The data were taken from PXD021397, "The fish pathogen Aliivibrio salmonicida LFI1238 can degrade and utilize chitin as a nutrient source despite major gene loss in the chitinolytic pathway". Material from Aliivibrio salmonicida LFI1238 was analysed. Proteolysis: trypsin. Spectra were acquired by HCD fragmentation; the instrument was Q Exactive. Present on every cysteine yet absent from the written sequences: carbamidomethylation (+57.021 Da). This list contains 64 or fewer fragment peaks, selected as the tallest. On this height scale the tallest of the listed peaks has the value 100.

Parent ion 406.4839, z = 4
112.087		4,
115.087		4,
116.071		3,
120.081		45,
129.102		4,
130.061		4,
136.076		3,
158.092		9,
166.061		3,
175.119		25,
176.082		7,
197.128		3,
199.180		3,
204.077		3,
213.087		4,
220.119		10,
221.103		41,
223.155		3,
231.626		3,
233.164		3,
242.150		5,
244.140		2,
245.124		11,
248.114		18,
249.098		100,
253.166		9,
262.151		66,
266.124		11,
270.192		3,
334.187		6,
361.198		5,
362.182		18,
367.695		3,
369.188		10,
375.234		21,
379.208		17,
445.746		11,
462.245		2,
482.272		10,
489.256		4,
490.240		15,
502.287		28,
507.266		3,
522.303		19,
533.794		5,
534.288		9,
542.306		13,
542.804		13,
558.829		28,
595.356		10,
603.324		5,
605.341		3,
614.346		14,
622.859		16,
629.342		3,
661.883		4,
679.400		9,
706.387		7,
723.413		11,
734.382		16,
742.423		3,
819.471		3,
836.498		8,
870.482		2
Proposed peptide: QHIQLIRPDFLSR
Confidence: near certain
Molecular formula: C73H119N23O19; Calculated mass: 1621.9053 Da; Source protein: Ribonuclease E (rne, B6EIZ2); Neutral mass: 1621.906 Da; Stretches of unproven order: Q1-H2, P8-D9
Peaks accounted for: 112.09 is imm(R-NH3), 120.08 is imm(F), 158.09 is y_1-NH3, 175.12 is y_1, 213.09 is int PD, 242.15 is int IQ, 244.14 is y_2-H2O, 245.12 is y_2-NH3, 248.11 is b_2-H2O, 249.10 is b_2-NH3, 262.15 is y_2, 266.12 is b_2, 270.19 is int IR, 361.20 is b_3-H2O, 362.18 is b_3-NH3, 367.70 is y_6++, 369.19 is int RPD, 375.23 is y_3, 379.21 is b_3, 445.75 is y_7++, 482.27 is int IRPD, 489.26 is b_4-H2O, 490.24 is b_4-NH3, 502.29 is y_8++, 507.27 is b_4, 522.30 is y_4, 542.31 is b_9-H2O++, 542.80 is b_9-NH3++, 558.83 is y_9++, 603.32 is b_5-NH3, 614.35 is y_10-NH3++, 622.86 is y_10++, 679.40 is y_11++, 734.38 is y_6